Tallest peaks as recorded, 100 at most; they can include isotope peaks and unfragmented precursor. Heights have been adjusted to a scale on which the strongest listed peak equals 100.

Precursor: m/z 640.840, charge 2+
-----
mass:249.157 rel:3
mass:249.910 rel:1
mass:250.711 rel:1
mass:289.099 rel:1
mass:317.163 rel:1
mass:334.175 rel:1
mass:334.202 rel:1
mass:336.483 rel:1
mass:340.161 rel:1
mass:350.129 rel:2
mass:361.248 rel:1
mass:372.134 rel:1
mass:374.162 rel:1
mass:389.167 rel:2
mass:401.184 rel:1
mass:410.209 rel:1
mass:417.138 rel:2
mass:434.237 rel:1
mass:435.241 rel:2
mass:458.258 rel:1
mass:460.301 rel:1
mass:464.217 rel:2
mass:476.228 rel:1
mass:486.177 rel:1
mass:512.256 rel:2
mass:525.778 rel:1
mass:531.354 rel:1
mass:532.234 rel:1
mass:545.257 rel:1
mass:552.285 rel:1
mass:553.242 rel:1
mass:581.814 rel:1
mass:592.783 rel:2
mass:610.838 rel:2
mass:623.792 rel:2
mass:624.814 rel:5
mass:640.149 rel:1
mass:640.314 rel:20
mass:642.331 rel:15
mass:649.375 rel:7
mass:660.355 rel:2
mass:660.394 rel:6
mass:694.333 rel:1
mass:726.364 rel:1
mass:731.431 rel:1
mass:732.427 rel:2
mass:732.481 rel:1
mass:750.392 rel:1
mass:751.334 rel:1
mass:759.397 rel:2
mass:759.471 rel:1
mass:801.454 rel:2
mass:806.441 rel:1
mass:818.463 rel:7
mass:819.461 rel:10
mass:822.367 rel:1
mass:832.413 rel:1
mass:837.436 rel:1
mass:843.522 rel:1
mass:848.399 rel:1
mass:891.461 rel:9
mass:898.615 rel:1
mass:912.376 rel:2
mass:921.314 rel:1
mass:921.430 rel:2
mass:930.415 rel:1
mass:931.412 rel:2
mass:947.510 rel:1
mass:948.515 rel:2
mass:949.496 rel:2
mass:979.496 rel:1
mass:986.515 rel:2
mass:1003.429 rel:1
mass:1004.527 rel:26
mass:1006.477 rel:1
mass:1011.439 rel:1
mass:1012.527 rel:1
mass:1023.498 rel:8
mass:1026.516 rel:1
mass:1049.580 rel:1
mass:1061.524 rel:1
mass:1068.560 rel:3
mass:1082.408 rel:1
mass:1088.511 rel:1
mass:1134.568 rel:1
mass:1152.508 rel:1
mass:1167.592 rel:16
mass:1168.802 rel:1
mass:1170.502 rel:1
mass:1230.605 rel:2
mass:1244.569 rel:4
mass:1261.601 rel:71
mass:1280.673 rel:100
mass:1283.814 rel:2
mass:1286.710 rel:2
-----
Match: IYGESAEAVK[hydroxyisobutyryl]K
Confidence in the match: medium, 75%
Other possibilities: IYGESAEAVKK[hydroxyisobutyryl] (very low, 15%)
Positional isomers that this scan does not fully resolve.
Taxon: Mus musculus
Ions assigned (top candidate): 361.248 [y2], 531.354 [y4], 660.394 [y5], 731.431 [y6], 818.463 [y7], 947.510 [y8], 1004.527 [y9], 1167.592 [y10], 334.175 [b3], 1134.568 [b10], 986.515 [y9-H2O], 249.157 [a2], 1280.673 [parent]

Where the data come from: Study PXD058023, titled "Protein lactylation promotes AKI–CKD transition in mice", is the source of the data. The analysed material came from Mus musculus. Recorded for this sample: material: kidney. The digest was prepared with trypsin. What were the spectra measured on? timsTOF Pro. Multiply charged fragments may be listed at their singly charged m/z, since the data were charge-deconvoluted.